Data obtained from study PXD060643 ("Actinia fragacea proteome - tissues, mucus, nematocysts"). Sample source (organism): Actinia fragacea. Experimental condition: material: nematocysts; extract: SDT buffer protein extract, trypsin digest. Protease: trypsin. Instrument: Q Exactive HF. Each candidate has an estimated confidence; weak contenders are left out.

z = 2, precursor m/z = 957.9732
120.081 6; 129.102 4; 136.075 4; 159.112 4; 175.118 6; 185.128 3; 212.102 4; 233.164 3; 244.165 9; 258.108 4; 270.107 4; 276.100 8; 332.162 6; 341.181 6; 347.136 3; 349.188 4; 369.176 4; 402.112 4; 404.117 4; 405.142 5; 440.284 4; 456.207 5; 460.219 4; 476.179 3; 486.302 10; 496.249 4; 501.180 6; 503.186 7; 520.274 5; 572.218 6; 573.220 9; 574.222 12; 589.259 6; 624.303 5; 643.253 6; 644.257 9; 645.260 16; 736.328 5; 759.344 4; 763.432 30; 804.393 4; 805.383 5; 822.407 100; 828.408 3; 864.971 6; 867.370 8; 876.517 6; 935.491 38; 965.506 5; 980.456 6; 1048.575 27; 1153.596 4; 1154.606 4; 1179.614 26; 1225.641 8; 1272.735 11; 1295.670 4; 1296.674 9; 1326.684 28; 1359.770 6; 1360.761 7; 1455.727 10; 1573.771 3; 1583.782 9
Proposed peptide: LAM[Oxidation]QEFMLLPTGASSFR
How sure: 0.99
Molecular formula: C85H135N21O25S2
Calculated monoisotopic mass: 1913.9379 Da
Explained intensity: 56%
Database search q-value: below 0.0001
Protein match: Enolase (LOC116297526, A0A6P8I1G4)
Protein positions: 209-225
Precursor neutral mass: 1913.932 Da
Stretches of unproven order: L1-A2, P10-T11, G12-A13, S14-F16
Explained peaks:
822.407 y8+
935.491 y9+
1326.684 y12+
1048.575 y10+
1179.614 y11+
1455.727 y13+
1583.782 y14+
867.370 b7+
276.100 internal M[Oxidation]Q
120.081 F immonium
332.162 b3+
589.259 b5+
980.456 b8+
175.118 y1+
805.383 y8-NH3+
405.142 internal M[Oxidation]QE
624.303 y6+
736.328 b6+
460.219 b4+
496.249 y4+
804.393 y8-H2O+
258.108 internal QE
347.136 internal AM[Oxidation]Q
185.128 b2+
476.179 internal AM[Oxidation]QE